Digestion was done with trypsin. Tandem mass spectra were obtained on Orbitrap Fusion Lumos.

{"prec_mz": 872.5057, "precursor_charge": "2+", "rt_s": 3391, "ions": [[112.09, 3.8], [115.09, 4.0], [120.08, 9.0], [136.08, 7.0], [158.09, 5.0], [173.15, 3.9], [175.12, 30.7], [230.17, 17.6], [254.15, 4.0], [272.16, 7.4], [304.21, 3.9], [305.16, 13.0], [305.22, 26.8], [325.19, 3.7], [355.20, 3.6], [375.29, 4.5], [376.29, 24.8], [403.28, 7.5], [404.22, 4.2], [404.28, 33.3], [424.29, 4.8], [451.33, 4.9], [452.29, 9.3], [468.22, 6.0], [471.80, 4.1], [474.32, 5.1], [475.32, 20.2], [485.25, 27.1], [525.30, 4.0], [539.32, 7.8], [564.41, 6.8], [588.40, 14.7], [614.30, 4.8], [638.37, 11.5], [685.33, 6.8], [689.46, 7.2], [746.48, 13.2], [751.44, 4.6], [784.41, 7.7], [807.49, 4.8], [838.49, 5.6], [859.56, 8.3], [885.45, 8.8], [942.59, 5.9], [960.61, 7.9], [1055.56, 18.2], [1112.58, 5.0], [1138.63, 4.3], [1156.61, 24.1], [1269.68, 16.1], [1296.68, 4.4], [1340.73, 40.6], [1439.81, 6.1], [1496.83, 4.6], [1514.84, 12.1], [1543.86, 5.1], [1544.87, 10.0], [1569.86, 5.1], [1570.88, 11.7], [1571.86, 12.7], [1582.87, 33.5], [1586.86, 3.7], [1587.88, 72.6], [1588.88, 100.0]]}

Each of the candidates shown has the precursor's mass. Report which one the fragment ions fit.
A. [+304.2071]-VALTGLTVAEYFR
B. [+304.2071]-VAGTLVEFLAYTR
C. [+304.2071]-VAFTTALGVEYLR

It is A, [+304.2071]-VALTGLTVAEYFR.

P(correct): 99%
Peaks accounted for:
| m/z | ion |
|---|---|
| 112.09 | imm. R-NH3 |
| 120.08 | imm. F |
| 136.08 | imm. Y |
| 158.09 | y1-NH3+ |
| 175.12 | y1+ |
| 254.15 | internal-LTG-H2O |
| 272.16 | internal-LTG |
| 305.16 | y2-NH3+ |
| 305.22 | cleaved tag |
| 376.29 | a1+ |
| 404.28 | b1+ |
| 468.22 | y3-NH3+ |
| 475.32 | b2+ |
| 485.25 | y3+ |
| 588.40 | b3+ |
| 614.30 | y4+ |
| 685.33 | y5+ |
| 689.46 | b4+ |
| 746.48 | b5+ |
| 784.41 | y6+ |
| 859.56 | b6+ |
| 885.45 | y7+ |
| 942.59 | b7-H2O+ |
| 960.61 | b7+ |
| 1055.56 | y9+ |
| 1156.61 | y10+ |
| 1269.68 | y11+ |
| 1340.73 | y12+ |